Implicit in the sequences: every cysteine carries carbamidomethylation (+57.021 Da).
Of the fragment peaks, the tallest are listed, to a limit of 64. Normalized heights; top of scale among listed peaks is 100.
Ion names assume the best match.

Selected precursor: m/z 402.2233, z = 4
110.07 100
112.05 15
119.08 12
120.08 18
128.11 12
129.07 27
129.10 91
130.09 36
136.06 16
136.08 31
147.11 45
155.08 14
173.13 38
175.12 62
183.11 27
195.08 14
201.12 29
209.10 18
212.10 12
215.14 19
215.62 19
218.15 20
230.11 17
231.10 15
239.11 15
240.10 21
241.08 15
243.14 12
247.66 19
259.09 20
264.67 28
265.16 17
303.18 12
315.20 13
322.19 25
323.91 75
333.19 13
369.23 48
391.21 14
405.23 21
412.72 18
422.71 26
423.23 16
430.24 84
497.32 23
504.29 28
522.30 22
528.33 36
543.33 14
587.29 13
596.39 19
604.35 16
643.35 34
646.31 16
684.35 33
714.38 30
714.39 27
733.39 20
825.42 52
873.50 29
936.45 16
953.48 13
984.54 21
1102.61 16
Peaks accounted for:
  147.11 y1 +K
  218.15 y2 +A
  315.20 y3 +P
  528.33 y5 +GR
  264.67 y5^2+
  643.35 y6 +D
  714.39 y7 +A
  322.19 b3 +LAH
  423.23 b4 +T
  522.30 b5 +V
  129.10 y1-H2O
  130.09 y1-NH3
  201.12 y2-NH3
  825.42 y8-NH3
  412.72 y8-H2O^2+
  953.48 y9-H2O
  405.23 b4-H2O
  504.29 b5-H2O
  110.07 imm. H
Candidate: LAHTVLEQADGRPAK
Confidence: 0.99
PTMs: none; Formula: C69H116N22O22; Calculated mass: 1604.8635 Da; Share of listed intensity explained: 38%; Bonds covered: 9 of 14; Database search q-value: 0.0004; From protein: RBR-type E3 ubiquitin transferase (LOC118269689, A0A9R0D5G2); Position in protein: 41-55; Taxon: Spodoptera frugiperda; Precursor neutral mass: 1604.864 Da; Residues whose order the peaks leave open: L1-H3, L6-Q8, G11-R12

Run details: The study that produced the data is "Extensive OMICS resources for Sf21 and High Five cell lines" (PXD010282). Species in the dataset: Spodoptera frugiperda and Trichoplusia ni. Protein digestion was performed with trypsin. Peaks come from MaxQuant's processed lists, in which most multiply charged fragments are given as 1+.